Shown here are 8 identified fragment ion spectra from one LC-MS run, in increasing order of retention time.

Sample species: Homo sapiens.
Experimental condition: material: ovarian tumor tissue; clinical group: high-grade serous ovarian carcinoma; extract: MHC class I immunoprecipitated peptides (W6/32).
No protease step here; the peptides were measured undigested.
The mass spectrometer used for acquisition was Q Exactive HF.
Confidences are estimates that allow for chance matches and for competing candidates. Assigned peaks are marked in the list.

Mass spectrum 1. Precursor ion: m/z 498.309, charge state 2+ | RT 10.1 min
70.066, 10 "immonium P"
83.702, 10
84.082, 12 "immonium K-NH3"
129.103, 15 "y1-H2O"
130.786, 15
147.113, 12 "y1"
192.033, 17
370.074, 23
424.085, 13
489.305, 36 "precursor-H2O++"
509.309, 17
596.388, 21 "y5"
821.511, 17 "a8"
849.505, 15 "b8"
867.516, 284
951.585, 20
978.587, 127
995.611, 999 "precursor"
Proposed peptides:
1. ATARPRPVK [0.90]

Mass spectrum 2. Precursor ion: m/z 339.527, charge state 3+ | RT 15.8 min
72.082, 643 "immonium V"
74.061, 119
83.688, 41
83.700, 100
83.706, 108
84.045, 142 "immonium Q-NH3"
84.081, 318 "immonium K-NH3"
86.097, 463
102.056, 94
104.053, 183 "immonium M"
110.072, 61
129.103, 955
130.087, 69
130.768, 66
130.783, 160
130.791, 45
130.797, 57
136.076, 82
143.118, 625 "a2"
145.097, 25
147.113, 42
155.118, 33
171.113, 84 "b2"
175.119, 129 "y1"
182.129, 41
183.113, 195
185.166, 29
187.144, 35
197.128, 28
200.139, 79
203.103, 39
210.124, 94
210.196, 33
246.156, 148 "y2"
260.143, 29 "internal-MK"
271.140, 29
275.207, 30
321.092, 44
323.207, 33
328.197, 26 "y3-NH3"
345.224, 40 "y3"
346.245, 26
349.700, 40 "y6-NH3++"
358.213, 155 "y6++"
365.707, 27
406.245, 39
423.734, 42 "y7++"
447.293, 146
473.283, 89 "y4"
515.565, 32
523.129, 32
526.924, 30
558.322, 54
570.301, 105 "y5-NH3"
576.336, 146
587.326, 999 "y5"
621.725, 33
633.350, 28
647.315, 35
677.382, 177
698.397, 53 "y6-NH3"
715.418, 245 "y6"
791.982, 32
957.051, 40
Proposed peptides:
1. AVMKNQVAR [0.99]

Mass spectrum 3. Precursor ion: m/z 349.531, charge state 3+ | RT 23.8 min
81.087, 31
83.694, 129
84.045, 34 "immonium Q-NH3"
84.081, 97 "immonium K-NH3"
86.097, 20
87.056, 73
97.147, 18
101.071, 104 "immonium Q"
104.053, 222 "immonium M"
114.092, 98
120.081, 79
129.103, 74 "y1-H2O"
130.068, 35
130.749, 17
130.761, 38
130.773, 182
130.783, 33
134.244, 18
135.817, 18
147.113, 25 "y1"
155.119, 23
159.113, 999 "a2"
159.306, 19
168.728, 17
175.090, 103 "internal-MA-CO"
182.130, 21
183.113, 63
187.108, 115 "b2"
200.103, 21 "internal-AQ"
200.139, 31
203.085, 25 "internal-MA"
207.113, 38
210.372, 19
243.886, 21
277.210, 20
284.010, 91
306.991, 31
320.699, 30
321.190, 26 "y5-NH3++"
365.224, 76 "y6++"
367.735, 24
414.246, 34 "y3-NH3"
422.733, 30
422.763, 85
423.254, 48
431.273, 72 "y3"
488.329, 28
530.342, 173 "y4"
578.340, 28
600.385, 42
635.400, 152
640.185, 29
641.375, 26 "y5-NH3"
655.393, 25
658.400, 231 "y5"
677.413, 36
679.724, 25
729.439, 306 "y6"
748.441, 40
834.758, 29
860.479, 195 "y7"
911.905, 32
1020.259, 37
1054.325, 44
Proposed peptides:
1. SVMAQVRQK [0.99]

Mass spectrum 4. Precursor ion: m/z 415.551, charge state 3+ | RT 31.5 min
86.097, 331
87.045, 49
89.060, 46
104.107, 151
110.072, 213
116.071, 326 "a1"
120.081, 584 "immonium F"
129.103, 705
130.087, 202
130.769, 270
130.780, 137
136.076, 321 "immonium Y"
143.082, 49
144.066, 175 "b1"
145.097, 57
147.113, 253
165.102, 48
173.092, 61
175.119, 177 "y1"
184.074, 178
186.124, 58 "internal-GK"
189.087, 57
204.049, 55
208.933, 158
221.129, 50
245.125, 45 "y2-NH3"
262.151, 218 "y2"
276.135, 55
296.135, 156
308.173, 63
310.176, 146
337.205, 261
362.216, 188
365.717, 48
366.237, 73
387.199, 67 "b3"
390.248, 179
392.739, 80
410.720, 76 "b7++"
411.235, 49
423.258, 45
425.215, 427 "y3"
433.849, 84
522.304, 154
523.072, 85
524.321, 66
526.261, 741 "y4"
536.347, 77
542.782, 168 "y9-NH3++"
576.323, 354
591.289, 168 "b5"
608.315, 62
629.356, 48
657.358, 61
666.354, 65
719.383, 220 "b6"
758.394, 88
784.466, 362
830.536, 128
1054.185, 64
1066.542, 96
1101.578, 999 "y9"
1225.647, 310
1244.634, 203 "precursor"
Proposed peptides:
1. (+42.01)-TSRFGKTYSR [0.99]

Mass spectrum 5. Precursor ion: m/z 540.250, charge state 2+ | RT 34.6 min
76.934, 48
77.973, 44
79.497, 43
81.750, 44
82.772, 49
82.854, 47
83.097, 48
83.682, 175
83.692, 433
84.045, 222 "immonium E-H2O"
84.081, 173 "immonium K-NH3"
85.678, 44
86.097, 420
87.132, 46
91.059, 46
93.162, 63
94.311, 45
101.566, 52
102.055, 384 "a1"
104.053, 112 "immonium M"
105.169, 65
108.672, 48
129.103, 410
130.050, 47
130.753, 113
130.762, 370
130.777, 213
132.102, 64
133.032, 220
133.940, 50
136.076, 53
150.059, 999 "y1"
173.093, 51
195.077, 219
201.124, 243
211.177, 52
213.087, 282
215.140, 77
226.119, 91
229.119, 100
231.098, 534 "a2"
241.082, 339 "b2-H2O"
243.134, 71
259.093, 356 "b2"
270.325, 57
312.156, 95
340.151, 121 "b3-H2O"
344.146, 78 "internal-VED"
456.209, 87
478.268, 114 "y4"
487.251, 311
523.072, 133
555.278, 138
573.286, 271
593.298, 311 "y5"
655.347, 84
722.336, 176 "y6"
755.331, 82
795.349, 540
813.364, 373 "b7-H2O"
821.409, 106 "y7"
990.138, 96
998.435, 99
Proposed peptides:
1. EEVEDKTVM [0.99]

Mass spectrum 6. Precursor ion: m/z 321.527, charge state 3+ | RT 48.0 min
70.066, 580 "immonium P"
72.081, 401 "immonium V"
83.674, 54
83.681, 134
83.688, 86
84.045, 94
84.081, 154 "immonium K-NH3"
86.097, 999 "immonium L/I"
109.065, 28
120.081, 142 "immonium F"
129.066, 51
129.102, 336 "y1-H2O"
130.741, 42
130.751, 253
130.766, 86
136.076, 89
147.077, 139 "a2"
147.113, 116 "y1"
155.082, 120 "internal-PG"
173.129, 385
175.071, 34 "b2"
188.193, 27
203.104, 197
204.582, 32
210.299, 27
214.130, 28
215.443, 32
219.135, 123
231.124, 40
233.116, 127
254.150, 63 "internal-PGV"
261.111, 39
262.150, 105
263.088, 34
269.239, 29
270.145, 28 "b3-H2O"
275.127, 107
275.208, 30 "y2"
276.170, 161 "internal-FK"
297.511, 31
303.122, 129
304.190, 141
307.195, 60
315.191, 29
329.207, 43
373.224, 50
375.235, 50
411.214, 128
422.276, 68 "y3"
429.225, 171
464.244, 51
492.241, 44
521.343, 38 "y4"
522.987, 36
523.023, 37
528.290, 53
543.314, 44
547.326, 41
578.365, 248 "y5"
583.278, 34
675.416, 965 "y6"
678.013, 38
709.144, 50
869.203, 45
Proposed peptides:
1. SSLPGVFKK [0.99]

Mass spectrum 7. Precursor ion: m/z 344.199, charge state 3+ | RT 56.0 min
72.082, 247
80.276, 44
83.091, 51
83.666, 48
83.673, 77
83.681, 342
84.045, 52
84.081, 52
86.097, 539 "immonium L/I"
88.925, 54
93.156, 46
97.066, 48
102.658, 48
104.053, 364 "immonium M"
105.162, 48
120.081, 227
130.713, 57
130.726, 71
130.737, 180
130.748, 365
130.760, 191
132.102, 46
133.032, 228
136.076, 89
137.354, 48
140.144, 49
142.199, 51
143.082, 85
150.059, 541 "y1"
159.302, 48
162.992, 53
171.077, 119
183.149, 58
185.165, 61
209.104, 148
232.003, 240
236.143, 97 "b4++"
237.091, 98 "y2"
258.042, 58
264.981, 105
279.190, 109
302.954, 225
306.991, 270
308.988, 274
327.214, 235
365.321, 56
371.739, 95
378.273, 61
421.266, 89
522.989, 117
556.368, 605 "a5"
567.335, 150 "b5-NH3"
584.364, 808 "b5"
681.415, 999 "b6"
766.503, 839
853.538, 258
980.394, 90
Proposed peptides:
1. RRTGIPISM [0.99]

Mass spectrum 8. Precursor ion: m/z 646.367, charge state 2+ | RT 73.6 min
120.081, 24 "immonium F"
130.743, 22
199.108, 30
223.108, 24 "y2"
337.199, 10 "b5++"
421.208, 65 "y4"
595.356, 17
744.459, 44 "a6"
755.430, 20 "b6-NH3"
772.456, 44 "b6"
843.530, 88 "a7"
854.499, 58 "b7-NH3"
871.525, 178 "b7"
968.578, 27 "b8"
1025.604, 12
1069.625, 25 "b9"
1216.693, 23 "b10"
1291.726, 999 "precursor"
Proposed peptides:
1. RRFVNVVPTFG [0.99]